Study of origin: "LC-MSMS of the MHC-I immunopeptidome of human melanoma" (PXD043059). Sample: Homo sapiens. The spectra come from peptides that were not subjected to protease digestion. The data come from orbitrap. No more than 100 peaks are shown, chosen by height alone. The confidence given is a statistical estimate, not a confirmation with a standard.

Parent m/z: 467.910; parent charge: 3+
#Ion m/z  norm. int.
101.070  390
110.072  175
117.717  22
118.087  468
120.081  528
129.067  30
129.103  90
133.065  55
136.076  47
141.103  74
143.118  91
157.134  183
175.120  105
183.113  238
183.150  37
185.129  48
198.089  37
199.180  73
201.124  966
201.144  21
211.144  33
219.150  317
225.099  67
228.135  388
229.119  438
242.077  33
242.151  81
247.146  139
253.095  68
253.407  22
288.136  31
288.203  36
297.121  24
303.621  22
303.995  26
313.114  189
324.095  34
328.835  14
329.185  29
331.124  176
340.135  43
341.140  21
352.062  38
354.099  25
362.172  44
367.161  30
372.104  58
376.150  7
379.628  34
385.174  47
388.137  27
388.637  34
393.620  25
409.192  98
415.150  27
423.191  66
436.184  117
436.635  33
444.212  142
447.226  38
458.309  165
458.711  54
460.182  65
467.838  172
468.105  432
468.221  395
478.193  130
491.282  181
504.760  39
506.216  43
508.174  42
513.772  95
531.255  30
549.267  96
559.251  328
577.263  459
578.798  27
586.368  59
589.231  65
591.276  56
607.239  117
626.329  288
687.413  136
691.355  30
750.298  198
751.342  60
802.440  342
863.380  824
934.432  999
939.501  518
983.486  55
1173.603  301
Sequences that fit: {"DIFSHDTQGLLR": "99%"}
Molecular formula: C61H96N18O20
Theoretical neutral mass: 1400.7048 Da
Share of listed intensity explained: 32%
Bond coverage: 10 of 11
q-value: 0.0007
Protein: KRAB domain-containing protein 5 (KRBOX5, Q7Z2F6)
Location: 76-87
Neutral mass: 1400.708 Da
Order not shown by the fragments: D1-I2
Marked peaks: 175.12 [y1], 288.20 [y2], 201.14 [y3^2], 458.31 [y4], 586.37 [y5], 687.41 [y6], 802.44 [y7], 939.50 [y8], 513.77 [y9^2], 1173.60 [y10], 229.12 [b2], 504.76 [y9-H2O^2], 578.80 [y10-NH3^2], 201.12 [a2], 101.07 [imm(Q)], 110.07 [imm(H)], 120.08 [imm(F)]